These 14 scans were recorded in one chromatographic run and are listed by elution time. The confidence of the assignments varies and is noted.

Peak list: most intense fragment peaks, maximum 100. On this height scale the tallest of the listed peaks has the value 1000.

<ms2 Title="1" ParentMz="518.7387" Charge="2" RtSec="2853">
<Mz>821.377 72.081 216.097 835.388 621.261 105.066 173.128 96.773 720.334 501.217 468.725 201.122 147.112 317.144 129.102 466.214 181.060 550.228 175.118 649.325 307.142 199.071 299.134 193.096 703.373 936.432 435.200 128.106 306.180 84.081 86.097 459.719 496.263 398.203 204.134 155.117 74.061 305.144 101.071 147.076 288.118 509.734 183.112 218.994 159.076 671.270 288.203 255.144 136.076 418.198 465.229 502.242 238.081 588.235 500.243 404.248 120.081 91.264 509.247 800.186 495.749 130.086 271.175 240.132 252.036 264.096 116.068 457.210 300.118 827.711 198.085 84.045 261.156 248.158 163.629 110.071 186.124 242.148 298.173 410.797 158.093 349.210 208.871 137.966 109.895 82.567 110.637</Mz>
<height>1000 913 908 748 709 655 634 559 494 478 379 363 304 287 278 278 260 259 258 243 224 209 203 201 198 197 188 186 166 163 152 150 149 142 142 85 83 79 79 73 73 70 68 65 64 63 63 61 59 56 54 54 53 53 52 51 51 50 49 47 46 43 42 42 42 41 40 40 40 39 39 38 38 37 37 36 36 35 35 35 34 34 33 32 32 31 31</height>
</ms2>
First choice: SQTVADQC(cam)K - firm
Fragment annotation: 821.377 [y7+], 72.081 [immonium V], 216.097 [b2+], 621.261 [y5+], 173.128 [internal TV-CO], 720.334 [y6+], 201.122 [internal TV], 147.112 [y1+], 317.144 [b3+], 129.102 [y1-H2O+], 466.214 [y8-H2O++], 550.228 [y4+], 307.142 [y2+], 199.071 [b2-NH3+], 299.134 [b3-H2O+], 435.200 [y3+], 84.081 [immonium K-NH3], 398.203 [b4-H2O+], 74.061 [immonium T], 101.071 [immonium Q], 509.734 [p-H2O++], 183.112 [internal TV-H2O], 130.086 [y1-NH3+], 300.118 [b3-NH3+], 198.085 [b2-H2O+], 84.045 [immonium Q-NH3]

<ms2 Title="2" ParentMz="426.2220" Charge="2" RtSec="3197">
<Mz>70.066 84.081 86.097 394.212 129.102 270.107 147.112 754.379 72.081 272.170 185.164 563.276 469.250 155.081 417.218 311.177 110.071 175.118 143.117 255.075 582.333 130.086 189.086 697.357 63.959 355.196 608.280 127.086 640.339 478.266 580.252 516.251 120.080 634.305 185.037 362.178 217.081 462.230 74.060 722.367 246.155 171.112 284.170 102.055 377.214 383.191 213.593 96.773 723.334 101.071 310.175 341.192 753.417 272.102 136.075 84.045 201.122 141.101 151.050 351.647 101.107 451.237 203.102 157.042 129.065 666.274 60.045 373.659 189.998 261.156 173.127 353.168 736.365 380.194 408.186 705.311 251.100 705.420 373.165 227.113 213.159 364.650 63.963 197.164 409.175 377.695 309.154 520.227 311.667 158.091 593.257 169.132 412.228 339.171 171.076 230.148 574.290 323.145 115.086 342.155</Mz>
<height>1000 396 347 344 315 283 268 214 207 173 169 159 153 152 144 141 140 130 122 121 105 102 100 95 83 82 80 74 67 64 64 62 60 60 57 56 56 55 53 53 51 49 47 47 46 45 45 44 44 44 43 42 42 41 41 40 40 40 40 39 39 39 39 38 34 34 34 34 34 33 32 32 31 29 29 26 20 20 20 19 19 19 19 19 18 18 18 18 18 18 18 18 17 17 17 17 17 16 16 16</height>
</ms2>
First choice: PGDLGAGHK - firm
Fragment annotation: 70.066 [immonium P], 84.081 [immonium K-NH3], 86.097 [immonium L/I], 129.102 [y1-H2O+], 270.107 [b3+], 147.112 [y1+], 754.379 [y8+], 469.250 [y5+], 155.081 [b2+], 417.218 [p-H2O++], 110.071 [immonium H], 143.117 [internal LG-CO], 582.333 [y6+], 130.086 [y1-NH3+], 697.357 [y7+], 355.196 [a4+], 127.086 [a2+], 171.112 [internal LG], 284.170 [y2+], 383.191 [b4+], 101.071 [internal GA-CO], 341.192 [y3+], 101.107 [immonium K], 129.065 [internal GA], 353.168 [b8++], 736.365 [y8-H2O+], 377.695 [y8++], 412.228 [y4+], 323.145 [internal GAGH]

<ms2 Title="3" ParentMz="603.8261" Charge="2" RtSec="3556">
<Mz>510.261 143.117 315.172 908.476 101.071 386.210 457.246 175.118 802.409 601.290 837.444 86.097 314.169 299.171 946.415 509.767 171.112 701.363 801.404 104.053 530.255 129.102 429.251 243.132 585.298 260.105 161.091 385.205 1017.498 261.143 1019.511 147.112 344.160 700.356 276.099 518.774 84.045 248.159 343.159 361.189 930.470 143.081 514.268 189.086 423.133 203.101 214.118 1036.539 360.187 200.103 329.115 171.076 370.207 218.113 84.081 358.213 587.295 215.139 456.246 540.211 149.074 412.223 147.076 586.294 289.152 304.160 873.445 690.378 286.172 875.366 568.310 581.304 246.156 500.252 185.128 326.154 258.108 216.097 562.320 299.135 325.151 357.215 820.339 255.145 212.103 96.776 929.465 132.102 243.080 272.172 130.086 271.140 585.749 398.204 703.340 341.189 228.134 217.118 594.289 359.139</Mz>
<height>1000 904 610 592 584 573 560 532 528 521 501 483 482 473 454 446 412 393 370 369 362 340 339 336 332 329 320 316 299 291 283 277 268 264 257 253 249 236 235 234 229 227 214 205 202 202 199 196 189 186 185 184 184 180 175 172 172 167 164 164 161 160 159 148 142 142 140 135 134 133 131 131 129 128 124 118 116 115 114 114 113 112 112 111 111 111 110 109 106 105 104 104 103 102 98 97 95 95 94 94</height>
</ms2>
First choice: AVQAFQK(cam)ETK - tentative; alternatively AVQAFQKE(cam)TK - speculative
The site of the modification is ambiguous.
Fragment annotation (first sequence): 510.261 [y8-NH3++], 143.117 [a2+], 908.476 [y7+], 101.071 [immonium Q], 837.444 [y6+], 299.171 [b3+], 509.767 [y8-H2O++], 171.112 [b2+], 129.102 [y1-H2O+], 1019.511 [y8-NH3+], 147.112 [y1+], 518.774 [y8++], 84.045 [immonium E-H2O], 248.159 [y2+], 1036.539 [y8+], 370.207 [b4+], 84.081 [immonium K-NH3], 690.378 [y5+], 568.310 [y9++], 500.252 [b5-NH3+], 562.320 [y4+], 130.086 [y1-NH3+]

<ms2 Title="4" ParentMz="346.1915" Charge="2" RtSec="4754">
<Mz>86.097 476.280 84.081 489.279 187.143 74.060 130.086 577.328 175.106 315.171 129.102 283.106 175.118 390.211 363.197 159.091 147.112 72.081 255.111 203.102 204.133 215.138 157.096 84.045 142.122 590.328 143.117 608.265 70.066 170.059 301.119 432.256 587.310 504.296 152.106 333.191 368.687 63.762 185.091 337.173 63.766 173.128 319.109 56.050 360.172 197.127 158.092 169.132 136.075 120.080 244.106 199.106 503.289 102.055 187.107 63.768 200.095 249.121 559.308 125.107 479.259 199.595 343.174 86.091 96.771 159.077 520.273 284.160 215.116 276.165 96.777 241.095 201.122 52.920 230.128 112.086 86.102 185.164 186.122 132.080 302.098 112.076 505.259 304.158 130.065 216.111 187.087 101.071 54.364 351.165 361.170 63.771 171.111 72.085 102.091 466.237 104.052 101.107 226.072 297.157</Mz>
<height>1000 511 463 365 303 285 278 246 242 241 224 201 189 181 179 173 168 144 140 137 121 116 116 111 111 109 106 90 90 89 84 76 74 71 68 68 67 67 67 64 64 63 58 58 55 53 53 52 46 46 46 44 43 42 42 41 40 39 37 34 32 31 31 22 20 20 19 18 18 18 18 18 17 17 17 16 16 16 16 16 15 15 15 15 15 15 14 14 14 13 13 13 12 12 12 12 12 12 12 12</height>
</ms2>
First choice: TNSGKGK - speculative
Fragment annotation: 476.280 [y5+], 84.081 [immonium K-NH3], 74.060 [a1+], 130.086 [y1-NH3+], 129.102 [y1-H2O+], 147.112 [y1+], 204.133 [y2+], 590.328 [y6+], 187.107 [y2-NH3+], 230.128 [y5-NH3++], 186.122 [y2-H2O+], 101.107 [immonium K]

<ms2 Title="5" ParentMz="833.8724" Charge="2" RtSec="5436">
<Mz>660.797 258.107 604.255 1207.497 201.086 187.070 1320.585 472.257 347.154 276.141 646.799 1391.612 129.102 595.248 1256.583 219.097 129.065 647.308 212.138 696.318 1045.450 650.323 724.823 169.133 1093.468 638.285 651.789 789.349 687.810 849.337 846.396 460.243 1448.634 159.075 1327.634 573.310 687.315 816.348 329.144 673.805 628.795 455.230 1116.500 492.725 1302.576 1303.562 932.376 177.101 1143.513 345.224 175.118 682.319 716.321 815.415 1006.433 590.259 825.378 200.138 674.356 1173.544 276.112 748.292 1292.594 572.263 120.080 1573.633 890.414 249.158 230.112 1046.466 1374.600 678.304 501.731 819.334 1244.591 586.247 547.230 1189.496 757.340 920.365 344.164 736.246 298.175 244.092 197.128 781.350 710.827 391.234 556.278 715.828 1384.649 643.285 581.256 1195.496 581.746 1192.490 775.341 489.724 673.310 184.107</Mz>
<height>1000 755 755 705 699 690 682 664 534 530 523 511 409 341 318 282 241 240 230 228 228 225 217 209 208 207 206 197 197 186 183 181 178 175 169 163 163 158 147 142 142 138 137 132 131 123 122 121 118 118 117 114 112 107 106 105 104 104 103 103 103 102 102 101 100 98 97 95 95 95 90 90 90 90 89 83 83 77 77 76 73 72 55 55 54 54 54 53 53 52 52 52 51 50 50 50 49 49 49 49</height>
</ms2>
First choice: KMP(ox)VTTGDC(cam)SNIAGEA - good; alternatively KM(ox)PVTTGDC(cam)SNIAGEA - speculative
The site of the modification is ambiguous.
Fragment annotation (first sequence): 660.797 [b12++], 258.107 [y3-H2O+], 604.255 [b11++], 1207.497 [b11+], 201.086 [y2-H2O+], 187.070 [internal GE], 1320.585 [b12+], 472.257 [b4+], 347.154 [y4+], 1391.612 [b13+], 595.248 [b11-H2O++], 219.097 [y2+], 129.065 [internal AG], 696.318 [b13++], 724.823 [b14++], 1093.468 [b10+], 651.789 [b12-H2O++], 789.349 [b15++], 687.810 [b13-NH3++], 846.396 [b8+], 460.243 [y5+], 1448.634 [b14+], 159.075 [internal TG], 573.310 [b5+], 687.315 [b13-H2O++], 329.144 [y4-H2O+], 455.230 [b4-NH3+], 1302.576 [b12-H2O+], 1303.562 [b12-NH3+], 716.321 [b14-NH3++], 1006.433 [b9+], 674.356 [b6+], 1292.594 [a12+], 1374.600 [b13-NH3+], 547.230 [b10++], 1189.496 [b11-H2O+], 344.164 [internal MP(ox)V], 556.278 [b5-NH3+], 715.828 [b14-H2O++], 1195.496 [y12+]

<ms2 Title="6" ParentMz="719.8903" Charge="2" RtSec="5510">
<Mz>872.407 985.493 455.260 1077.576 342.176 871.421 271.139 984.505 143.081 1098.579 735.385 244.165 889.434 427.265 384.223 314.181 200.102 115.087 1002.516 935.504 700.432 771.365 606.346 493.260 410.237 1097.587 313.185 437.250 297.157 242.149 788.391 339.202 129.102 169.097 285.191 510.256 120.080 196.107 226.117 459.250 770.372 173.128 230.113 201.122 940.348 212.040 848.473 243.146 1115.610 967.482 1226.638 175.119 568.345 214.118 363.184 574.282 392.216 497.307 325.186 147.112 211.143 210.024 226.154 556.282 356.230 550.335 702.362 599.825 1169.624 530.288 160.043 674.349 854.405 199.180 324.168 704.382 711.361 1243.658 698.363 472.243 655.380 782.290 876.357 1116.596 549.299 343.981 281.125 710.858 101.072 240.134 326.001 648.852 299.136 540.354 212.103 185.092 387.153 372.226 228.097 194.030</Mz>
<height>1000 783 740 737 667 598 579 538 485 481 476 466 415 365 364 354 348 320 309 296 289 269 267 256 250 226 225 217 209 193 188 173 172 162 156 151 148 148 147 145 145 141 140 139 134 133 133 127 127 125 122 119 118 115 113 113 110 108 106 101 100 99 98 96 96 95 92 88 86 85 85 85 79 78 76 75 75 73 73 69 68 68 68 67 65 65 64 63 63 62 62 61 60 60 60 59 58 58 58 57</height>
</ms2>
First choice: AAAGALIT(-h2o)NTNSQPK - good
Fragment annotation: 455.260 [b6+], 342.176 [b5+], 871.421 [y8+], 271.139 [b4+], 984.505 [y9+], 143.081 [b2+], 244.165 [y2+], 427.265 [a6+], 314.181 [a5+], 200.102 [internal AAG], 115.087 [a2+], 771.365 [y7-NH3+], 1097.587 [y10+], 313.185 [internal AGAL], 437.250 [b6-H2O+], 242.149 [internal GAL], 788.391 [y7+], 129.102 [y1-H2O+], 196.107 [b3-H2O+], 459.250 [y4+], 770.372 [y7-H2O+], 848.473 [b10-H2O+], 243.146 [a4+], 967.482 [y9-NH3+], 568.345 [b7+], 214.118 [b3+], 147.112 [y1+], 226.154 [y2-H2O+], 550.335 [b7-H2O+], 674.349 [y6+], 854.405 [y8-NH3+], 324.168 [b5-H2O+], 711.361 [p-NH3++], 549.299 [y10++], 281.125 [internal T(-h2o)NT-H2O], 101.072 [immonium Q], 648.852 [y13++], 299.136 [internal T(-h2o)NT], 372.226 [y3+]

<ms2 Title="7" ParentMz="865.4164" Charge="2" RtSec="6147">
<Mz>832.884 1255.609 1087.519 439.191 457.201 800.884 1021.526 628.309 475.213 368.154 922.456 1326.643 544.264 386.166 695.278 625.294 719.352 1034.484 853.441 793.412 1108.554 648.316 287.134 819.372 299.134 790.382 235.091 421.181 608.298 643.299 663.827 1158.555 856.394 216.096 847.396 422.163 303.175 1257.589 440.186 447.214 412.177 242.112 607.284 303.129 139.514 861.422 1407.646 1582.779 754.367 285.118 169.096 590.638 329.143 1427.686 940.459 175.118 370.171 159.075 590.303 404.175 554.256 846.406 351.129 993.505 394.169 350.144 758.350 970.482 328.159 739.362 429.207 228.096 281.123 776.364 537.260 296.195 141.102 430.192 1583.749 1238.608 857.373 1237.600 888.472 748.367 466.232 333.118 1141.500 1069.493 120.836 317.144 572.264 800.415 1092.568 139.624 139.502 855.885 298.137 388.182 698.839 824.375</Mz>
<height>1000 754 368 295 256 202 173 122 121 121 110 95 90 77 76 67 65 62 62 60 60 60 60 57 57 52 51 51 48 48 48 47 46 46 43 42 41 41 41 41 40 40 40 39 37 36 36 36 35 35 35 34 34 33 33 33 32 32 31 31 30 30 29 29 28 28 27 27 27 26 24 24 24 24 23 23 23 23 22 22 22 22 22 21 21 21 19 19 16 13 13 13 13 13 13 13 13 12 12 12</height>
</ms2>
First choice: SAGSTAPAPEAAAK(cam)EVSE - tentative; alternatively SAGSTAPAPEAAAKE(cam)VSE - speculative
The site of the modification is ambiguous.
Fragment annotation (first sequence): 1255.609 [y12+], 1087.519 [y10+], 457.201 [b6-H2O+], 628.309 [y12++], 475.213 [b6+], 1326.643 [y13+], 544.264 [y10++], 386.166 [b5-H2O+], 625.294 [b8-H2O+], 719.352 [y6+], 648.316 [y5+], 790.382 [y7+], 235.091 [y2+], 643.299 [b8+], 663.827 [y13++], 1158.555 [y11+], 216.096 [b3+], 447.214 [a6+], 303.129 [b4+], 861.422 [y8+], 285.118 [b4-H2O+], 169.096 [internal AP], 1427.686 [y14+], 159.075 [b2+], 404.175 [b5+], 554.256 [b7-H2O+], 739.362 [b16-H2O++], 537.260 [internal PAPEAA], 141.102 [internal AP-CO], 1238.608 [y12-H2O+ 13C], 1237.600 [y12-H2O+], 748.367 [b16++], 317.144 [internal AGST], 572.264 [b7+], 298.137 [internal APE], 698.839 [b15++]

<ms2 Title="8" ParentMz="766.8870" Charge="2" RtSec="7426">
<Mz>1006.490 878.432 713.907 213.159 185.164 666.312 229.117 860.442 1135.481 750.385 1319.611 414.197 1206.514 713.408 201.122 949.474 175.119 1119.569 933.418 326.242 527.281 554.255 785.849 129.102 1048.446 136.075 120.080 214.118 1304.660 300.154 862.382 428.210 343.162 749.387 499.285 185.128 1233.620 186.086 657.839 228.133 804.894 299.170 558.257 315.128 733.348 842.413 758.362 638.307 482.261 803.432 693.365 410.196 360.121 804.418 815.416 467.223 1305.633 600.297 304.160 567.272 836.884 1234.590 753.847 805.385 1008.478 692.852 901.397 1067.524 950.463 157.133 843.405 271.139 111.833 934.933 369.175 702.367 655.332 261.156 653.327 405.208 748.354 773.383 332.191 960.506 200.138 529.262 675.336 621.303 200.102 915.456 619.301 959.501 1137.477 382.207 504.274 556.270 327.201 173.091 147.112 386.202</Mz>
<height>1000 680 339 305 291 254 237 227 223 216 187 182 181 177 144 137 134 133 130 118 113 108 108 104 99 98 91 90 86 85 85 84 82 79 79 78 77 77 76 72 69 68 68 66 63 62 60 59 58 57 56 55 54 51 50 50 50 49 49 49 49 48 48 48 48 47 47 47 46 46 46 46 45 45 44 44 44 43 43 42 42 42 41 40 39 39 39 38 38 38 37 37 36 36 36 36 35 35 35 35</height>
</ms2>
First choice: VEANIGAPQVSYRE - firm
Fragment annotation: 1006.490 [y9+], 878.432 [y7+], 229.117 [b2+], 414.197 [b4+], 201.122 [a2+], 949.474 [y8+], 1119.569 [y10+], 527.281 [b5+], 554.255 [y4+], 136.075 [immonium Y], 1304.660 [y12+], 300.154 [b3+], 428.210 [internal EANI], 499.285 [a5+], 1233.620 [y11+], 299.170 [internal ANI], 315.128 [internal EAN], 638.307 [b7-NH3+], 693.365 [b13++], 467.223 [y3+], 304.160 [y2+], 567.272 [b6-NH3+], 655.332 [b7+], 653.327 [y5+], 386.202 [a4+]

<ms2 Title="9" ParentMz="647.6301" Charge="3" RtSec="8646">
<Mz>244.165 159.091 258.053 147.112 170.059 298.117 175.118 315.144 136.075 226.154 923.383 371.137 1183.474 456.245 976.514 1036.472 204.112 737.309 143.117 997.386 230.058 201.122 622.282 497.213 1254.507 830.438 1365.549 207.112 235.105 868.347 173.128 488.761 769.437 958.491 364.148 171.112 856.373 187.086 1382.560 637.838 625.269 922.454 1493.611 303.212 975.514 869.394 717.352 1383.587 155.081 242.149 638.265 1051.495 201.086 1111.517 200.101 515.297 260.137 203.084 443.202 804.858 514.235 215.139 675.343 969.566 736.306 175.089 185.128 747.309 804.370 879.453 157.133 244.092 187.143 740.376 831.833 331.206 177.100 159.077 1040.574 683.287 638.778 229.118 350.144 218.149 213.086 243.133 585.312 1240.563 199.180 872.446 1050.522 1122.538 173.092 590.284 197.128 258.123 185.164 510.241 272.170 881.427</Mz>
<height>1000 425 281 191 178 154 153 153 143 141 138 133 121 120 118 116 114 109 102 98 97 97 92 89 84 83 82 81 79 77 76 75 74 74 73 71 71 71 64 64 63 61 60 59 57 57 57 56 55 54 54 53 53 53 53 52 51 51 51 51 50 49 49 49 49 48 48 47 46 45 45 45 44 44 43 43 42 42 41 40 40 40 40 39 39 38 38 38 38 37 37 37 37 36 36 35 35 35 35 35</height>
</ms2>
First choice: WQQAWEDQGAFHPDPK selected as M+1 - firm
Fragment annotation: 244.165 [y2+], 159.091 [immonium W], 147.112 [y1+], 298.117 [b2-NH3+], 315.144 [b2+], 226.154 [y2-H2O+], 1183.474 [b10-NH3+], 456.245 [y4+], 497.213 [b4-NH3+], 1111.517 [y10+], 443.202 [b3+], 804.858 [y14-NH3++], 514.235 [b4+], 804.370 [y14-H2O++], 740.376 [y6+], 683.287 [b5-NH3+], 350.144 [internal HPD], 1240.563 [y11+]

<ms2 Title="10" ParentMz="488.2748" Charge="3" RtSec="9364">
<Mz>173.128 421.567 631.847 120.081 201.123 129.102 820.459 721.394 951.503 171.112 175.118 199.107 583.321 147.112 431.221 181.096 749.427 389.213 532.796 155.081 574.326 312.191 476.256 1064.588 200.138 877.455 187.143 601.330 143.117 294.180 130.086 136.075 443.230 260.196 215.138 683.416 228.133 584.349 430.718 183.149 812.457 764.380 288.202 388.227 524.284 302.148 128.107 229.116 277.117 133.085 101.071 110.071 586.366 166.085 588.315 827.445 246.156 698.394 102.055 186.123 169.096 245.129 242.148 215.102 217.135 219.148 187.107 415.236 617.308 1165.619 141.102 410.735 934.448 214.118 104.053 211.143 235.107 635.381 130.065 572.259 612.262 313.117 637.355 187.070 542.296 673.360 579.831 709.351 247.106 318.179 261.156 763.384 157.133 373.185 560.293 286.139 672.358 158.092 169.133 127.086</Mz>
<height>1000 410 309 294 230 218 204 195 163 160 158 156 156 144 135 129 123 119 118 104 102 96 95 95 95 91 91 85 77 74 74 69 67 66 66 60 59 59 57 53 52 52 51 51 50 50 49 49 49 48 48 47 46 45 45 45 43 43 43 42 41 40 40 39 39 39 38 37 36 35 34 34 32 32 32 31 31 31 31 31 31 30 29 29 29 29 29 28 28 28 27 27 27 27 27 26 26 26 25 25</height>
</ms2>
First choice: SIPTLMVFK(cam)GGQK - fair
Fragment annotation: 173.128 [a2+], 421.567 [y11+++], 631.847 [y11++], 120.081 [immonium F], 201.123 [b2+], 129.102 [y1-H2O+], 820.459 [y7+], 721.394 [y6+], 951.503 [y8+], 171.112 [internal PT-CO], 199.107 [internal PT], 583.321 [y10++], 147.112 [y1+], 181.096 [internal PT-H2O], 389.213 [y4+], 532.796 [y9++], 574.326 [y5+], 312.191 [internal IPT], 476.256 [y8++], 1064.588 [y9+], 187.143 [internal TL-CO], 294.180 [internal IPT-H2O], 130.086 [y1-NH3+], 443.230 [internal PTLM], 215.138 [internal TL], 183.149 [internal IP-CO], 524.284 [y9-NH3++], 101.071 [immonium Q], 245.129 [internal LM], 217.135 [internal LM-CO], 410.735 [y7++], 104.053 [immonium M], 211.143 [internal IP], 542.296 [internal PTLMV]

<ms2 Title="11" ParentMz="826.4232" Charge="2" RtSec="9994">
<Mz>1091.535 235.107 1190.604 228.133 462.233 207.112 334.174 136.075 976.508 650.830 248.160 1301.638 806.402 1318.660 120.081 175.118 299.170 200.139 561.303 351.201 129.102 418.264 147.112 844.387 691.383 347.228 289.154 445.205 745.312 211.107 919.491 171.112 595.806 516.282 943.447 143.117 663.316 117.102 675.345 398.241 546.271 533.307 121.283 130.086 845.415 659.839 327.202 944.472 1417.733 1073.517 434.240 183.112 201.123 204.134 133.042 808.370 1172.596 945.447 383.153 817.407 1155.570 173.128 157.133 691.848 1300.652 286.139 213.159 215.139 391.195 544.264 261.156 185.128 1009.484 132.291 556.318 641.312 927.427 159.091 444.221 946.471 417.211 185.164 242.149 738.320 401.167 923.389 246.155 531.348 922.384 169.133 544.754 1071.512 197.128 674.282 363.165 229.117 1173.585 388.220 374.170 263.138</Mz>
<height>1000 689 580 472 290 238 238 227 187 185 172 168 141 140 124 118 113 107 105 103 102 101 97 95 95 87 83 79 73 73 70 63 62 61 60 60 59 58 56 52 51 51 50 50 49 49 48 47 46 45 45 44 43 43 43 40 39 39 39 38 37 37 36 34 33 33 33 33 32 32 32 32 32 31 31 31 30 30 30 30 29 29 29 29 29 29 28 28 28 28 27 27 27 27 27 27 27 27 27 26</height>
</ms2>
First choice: YAVQVN(deam)GLDC(cam)LAVTK - firm
Fragment annotation: 1091.535 [y10+], 235.107 [b2+], 1190.604 [y11+], 228.133 [internal VQ], 462.233 [b4+], 207.112 [a2+], 334.174 [b3+], 136.075 [immonium Y], 976.508 [y9+], 650.830 [y12-H2O++], 248.160 [y2+], 1301.638 [y12-NH3+], 806.402 [y7+], 1318.660 [y12+], 299.170 [internal AVQ], 200.139 [internal VQ-CO], 561.303 [b5+], 129.102 [y1-H2O+], 418.264 [y4+], 147.112 [y1+], 691.383 [y6+], 347.228 [y3+], 445.205 [b4-NH3+], 919.491 [y8+], 171.112 [internal AV], 595.806 [y11++], 943.447 [b9-H2O+], 143.117 [internal AV-CO], 398.241 [internal AVQV], 546.271 [y10++], 533.307 [a5+], 130.086 [y1-NH3+], 659.839 [y12++], 327.202 [internal VQV], 1417.733 [y13+], 1073.517 [y10-H2O+], 434.240 [a4+], 183.112 [internal VT-H2O], 201.123 [internal VT], 133.042 [immonium C(cam)], 1172.596 [y11-H2O+], 817.407 [p-H2O++], 173.128 [internal VT-CO], 157.133 [internal LA-CO], 1300.652 [y12-H2O+], 286.139 [internal N(deam)GL], 185.128 [internal LA], 444.221 [b4-H2O+], 401.167 [internal N(deam)GLD], 531.348 [y5+], 229.117 [internal LD], 1173.585 [y11-NH3+]

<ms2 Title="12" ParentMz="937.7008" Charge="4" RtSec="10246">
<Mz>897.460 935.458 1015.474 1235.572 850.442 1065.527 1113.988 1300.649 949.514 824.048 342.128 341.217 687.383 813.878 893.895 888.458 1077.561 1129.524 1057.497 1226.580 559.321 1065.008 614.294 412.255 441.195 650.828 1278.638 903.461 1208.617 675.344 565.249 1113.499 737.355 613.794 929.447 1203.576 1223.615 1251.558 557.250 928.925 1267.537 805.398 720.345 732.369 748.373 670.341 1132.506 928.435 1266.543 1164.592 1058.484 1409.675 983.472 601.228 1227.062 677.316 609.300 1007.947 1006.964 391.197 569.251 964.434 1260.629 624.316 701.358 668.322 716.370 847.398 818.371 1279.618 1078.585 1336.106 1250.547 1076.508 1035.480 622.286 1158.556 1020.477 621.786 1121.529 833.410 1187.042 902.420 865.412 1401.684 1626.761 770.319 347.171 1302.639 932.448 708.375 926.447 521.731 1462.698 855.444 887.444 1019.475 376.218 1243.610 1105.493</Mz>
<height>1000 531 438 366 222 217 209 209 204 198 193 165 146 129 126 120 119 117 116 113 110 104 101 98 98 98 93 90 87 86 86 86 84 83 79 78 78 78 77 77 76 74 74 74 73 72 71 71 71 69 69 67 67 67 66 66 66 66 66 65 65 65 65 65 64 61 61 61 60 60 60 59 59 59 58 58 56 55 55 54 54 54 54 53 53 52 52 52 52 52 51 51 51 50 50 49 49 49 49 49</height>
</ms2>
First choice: VLQAFQYVQSNPDEVC(cam)PANWTPGEK(cam)TM(ox)KPDPK - speculative; alternatively VLQAFQYVQSNPDEVC(cam)PANWTPGEKTM(ox)K(cam)PDPK - speculative; alternatively VLQAFQYVQSNPDEVC(cam)PANWTPGE(cam)KTM(ox)KPDPK - speculative; alternatively VLQAFQYVQSNPDEVC(cam)PANWTPGEKTM(ox)KPD(cam)PK - speculative
The site of the modification is ambiguous.
Fragment annotation (first sequence): 935.458 [y16++], 1015.474 [y17++], 1235.572 [y21++], 850.442 [b7+], 1300.649 [y11+], 949.514 [b8+], 824.048 [y21+++], 342.128 [internal PDE], 341.217 [b3+], 687.383 [b6+], 1077.561 [b9+], 1129.524 [y19++], 1226.580 [y21-H2O++], 559.321 [b5+], 1065.008 [y18++], 412.255 [b4+], 441.195 [internal PDEV], 650.828 [y11++], 1278.638 [b11+], 903.461 [y16-CH4SO++], 1203.576 [y21-CH4SO++], 1164.592 [b10+], 983.472 [y17-CH4SO++], 601.228 [internal PDEVC(cam)], 1227.062 [y21-NH3++], 677.316 [y17+++], 1006.964 [y17-NH3++], 391.197 [internal QYV], 1260.629 [b11-H2O+], 701.358 [y12++], 1336.106 [y23++], 833.410 [b7-NH3+], 1187.042 [y20++], 1401.684 [y12+], 347.171 [internal QAF], 926.447 [y16-H2O++]

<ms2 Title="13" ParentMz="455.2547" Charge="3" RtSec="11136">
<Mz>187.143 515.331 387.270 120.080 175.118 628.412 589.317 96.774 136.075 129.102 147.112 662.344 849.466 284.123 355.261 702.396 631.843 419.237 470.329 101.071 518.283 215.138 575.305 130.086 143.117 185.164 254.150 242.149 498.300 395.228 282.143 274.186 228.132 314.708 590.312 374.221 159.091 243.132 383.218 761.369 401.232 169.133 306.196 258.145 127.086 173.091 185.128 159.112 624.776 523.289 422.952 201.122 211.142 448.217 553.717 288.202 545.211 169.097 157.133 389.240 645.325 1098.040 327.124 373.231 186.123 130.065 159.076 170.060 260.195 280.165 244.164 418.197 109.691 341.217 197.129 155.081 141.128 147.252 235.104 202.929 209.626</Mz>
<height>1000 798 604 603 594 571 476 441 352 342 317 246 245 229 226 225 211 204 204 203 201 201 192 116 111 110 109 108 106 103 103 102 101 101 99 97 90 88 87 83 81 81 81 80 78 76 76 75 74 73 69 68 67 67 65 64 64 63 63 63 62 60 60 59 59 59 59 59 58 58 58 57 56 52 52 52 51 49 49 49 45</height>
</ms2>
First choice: TLDK(cam)FIAELEK - tentative; alternatively TLD(cam)KFIAELEK - speculative
The site of the modification is ambiguous.
Fragment annotation (first sequence): 187.143 [a2+], 120.080 [immonium F], 589.317 [y5+], 129.102 [y1-H2O+], 147.112 [y1+], 662.344 [b5+], 849.466 [y7+], 702.396 [y6+], 631.843 [y10++], 518.283 [y4+], 215.138 [b2+], 575.305 [y9++], 130.086 [y1-NH3+], 258.145 [b4++], 448.217 [internal DK(cam)F], 389.240 [y3+], 645.325 [b5-NH3+], 130.065 [y2-NH3++], 197.129 [b2-H2O+]

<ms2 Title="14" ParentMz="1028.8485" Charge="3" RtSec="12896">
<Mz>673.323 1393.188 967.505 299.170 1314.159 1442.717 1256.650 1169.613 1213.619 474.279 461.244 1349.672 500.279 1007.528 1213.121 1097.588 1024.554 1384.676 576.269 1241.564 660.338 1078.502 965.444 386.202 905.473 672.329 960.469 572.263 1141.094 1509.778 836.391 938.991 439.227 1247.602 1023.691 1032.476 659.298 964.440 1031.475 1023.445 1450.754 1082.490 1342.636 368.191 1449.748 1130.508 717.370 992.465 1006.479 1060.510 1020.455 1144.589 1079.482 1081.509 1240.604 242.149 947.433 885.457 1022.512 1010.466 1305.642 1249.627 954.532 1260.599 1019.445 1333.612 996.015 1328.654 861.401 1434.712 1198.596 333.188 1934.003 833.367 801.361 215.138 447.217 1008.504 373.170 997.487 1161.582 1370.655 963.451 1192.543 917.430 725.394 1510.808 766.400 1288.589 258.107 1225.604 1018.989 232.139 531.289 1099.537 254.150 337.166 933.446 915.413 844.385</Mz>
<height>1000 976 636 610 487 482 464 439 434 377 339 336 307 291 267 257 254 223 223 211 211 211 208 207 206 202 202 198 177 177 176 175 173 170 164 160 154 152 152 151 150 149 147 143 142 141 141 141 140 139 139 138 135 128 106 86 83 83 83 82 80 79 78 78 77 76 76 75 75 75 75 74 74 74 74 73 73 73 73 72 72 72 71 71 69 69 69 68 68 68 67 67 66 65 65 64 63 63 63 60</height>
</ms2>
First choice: no confident match

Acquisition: Peptides were generated by digestion with trypsin. Peptides were fragmented with HCD and the spectra were recorded on Q Exactive.